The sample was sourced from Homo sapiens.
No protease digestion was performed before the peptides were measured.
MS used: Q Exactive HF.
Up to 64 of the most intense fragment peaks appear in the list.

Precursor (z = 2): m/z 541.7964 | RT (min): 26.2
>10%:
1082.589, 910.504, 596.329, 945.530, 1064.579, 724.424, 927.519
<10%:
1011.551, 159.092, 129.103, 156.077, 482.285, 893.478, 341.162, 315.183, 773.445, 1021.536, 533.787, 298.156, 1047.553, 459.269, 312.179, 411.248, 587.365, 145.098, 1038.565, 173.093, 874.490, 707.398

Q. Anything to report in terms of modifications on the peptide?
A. None to report.

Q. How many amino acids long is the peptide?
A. A total of 9 residues.

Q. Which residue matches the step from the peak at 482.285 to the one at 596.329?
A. gap=114.044; residue=asparagine (N); residue mass=114.043

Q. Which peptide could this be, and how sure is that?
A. ATWKNAVRH
Posterior probability: 0.99

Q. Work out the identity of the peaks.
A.
  145.098 a2
  156.077 y1
  159.092 imm. W
  173.093 b2
  312.179 y2
  315.183 internal-WK
  341.162 b3-H2O
  411.248 y3
  482.285 y4
  596.329 y5
  707.398 y6-NH3
  724.424 y6
  893.478 y7-NH3
  910.504 y7
  927.519 b8
  1011.551 y8
  1082.589 prec

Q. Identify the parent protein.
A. Forkhead box protein P4 (FOXP4, Q8IVH2), residues 509 to 517 (other genes whose proteins hold it: 2).